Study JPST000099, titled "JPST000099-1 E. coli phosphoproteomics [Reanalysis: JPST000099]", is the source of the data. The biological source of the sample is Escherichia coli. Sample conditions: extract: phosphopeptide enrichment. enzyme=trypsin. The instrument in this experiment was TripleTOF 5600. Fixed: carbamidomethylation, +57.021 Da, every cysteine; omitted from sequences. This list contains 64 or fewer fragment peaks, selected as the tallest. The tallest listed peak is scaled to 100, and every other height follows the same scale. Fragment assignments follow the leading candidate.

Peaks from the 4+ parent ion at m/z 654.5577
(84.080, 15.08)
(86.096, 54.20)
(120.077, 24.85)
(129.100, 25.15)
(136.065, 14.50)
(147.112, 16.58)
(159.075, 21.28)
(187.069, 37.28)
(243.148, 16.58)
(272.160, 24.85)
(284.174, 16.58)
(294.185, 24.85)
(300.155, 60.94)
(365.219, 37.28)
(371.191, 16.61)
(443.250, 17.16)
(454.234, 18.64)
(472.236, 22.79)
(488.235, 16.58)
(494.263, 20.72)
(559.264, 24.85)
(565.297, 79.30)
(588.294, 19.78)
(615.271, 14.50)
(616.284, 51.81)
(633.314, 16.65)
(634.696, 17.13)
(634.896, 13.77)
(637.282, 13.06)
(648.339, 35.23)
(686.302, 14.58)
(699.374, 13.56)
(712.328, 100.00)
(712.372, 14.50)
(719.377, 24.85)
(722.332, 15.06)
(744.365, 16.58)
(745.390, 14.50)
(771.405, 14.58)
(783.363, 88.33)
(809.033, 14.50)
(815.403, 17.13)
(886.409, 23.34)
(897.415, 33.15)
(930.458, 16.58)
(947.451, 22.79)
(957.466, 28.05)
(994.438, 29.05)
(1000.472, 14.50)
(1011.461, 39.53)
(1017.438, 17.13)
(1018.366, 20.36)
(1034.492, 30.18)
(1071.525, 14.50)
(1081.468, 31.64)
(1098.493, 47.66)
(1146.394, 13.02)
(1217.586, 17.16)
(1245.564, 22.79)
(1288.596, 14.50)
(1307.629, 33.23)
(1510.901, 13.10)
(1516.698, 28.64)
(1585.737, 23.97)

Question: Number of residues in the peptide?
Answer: 24 residues in total.

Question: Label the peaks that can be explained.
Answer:
ion	m/z
y1 +K	147.112
y2 +F	294.185
y3 +A	365.219
y4 +E	494.263
y5 +A	565.297
y6 +M[Oxidation]	712.328
y7 +A	783.363
y8 +N	897.415
y9 +N	1011.461
y10 +S	1098.493
y11 +F	1245.564
b2 +DA	187.069
b3 +I	300.155
b4 +A	371.191
b5 +T	472.236
y6-CH4SO	648.339
y7-CH4SO	719.377
y9-CH4SO	947.451
y9-NH3	994.438
y10-CH4SO	1034.492
y10-NH3	1081.468
b5-H2O	454.234
b19-NH3²⁺	1017.438
a2	159.075
a3	272.160
imm(K-NH3)	84.080
imm(L/I)	86.096

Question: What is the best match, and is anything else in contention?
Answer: {"DAIATVNKQEDANFSNNAM[Oxidation]AEAFK": "very strong, 99%"}

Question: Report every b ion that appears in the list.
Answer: b2, b3, b4 and b5.

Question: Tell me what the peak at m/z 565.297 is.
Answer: m/z 565.297 corresponds to y5, i.e. the last 5 residues (AEAFK), charge 1+.